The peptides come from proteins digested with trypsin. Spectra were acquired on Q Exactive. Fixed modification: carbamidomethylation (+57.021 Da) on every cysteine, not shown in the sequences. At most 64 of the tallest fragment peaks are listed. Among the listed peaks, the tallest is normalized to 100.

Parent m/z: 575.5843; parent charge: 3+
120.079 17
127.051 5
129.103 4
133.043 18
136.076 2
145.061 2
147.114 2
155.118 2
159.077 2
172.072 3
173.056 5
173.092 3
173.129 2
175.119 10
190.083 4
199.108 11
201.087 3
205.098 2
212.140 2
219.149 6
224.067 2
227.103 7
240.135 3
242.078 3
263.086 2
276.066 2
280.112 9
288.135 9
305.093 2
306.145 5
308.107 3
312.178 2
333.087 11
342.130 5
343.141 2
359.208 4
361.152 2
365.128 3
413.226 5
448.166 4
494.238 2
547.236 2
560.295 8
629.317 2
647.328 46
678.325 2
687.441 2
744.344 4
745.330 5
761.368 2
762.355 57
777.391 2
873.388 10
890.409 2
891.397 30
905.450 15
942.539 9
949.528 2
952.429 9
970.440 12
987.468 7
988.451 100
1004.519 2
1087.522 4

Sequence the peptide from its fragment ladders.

The neutral mass is 1723.731 Da for the 3+ precursor at m/z 575.5843.

Reading from the C-terminal end, the y series starts at water plus a proton (19.018):
y1 175.119: +156.101 = R
y2 312.178: +137.059 = H
y3 413.226: +101.048 = T
y4 560.295: +147.069 = F
y5 647.328: +87.033 = S
y6 762.355: +115.027 = maybe D
y7 891.397: +129.042 = E
y8 988.451: +97.054 = P
y9 1087.522: +99.071 = V
Spacing between the final y ion and MH+: 637.22 = an unassigned stretch

b ladder as read from the N-terminus, with a proton (1.007) as the base:
b2 173.056: +172.049 = perhaps D + G (order unknown)
b3 333.087: +160.031 = C(+57.02)

The complement of y 1087.522 lies 305.14 from b 333.087: an unassigned stretch

Together the steps give <172.049>C<305.14>VPE<115.027>SFTHR, with each open stretch written as its mass.

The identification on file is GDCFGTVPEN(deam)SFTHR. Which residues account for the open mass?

172.049: GD, 172.048 by calculation
305.14: FGT, 305.138 by calculation
115.027: N(deam), 115.027 by calculation
Whole peptide: calculated 1723.726 Da, measured 1723.731.

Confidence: 98%
Ion assignments: 120.079 -> imm F, 133.043 -> imm C(cam), 145.061 -> a2, 159.077 -> internal GT, 173.056 -> b2, 175.119 -> y1, 199.108 -> internal PE-CO, 205.098 -> internal FG, 227.103 -> internal PE, 276.066 -> internal DC, 280.112 -> internal CF-CO, 288.135 -> internal FGT-H2O, 305.093 -> a3, 306.145 -> internal FGT, 308.107 -> internal CF, 312.178 -> y2, 333.087 -> b3, 342.130 -> internal PEN(deam), 365.128 -> internal CFG, 413.226 -> y3, 560.295 -> y4, 629.317 -> y5-H2O, 647.328 -> y5, 744.344 -> y6-H2O, 745.330 -> y6-NH3, 762.355 -> y6, 873.388 -> y7-H2O, 891.397 -> y7, 970.440 -> y8-H2O, 988.451 -> y8, 1087.522 -> y9